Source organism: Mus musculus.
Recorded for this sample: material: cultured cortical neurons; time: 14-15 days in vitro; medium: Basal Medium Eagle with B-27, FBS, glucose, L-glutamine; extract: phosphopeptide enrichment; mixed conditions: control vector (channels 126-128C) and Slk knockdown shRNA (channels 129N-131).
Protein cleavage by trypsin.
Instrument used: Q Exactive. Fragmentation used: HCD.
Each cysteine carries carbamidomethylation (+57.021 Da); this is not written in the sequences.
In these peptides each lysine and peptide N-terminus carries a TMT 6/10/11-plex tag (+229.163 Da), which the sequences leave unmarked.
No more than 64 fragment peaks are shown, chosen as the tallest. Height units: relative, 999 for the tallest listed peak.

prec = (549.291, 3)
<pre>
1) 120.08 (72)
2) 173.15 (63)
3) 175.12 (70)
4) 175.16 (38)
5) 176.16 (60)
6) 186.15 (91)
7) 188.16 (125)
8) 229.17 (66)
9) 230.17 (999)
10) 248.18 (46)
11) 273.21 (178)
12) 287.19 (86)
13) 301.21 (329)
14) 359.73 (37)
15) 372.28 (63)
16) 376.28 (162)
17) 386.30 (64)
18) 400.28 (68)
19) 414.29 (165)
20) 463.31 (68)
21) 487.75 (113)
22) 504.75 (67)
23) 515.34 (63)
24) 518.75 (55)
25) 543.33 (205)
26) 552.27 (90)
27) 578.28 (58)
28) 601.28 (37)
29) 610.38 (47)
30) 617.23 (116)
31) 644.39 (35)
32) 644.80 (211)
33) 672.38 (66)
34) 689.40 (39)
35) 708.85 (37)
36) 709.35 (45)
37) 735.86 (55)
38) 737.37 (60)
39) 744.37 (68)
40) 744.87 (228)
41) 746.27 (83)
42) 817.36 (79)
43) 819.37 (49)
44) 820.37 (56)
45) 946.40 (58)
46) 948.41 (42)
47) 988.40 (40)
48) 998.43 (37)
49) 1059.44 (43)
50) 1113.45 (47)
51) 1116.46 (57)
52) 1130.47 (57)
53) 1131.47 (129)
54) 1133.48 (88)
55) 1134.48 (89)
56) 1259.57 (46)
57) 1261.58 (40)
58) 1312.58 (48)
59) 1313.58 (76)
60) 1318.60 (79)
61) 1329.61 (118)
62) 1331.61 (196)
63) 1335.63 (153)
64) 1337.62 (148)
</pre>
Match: no peptide assigned
Neutral mass: 1644.851 Da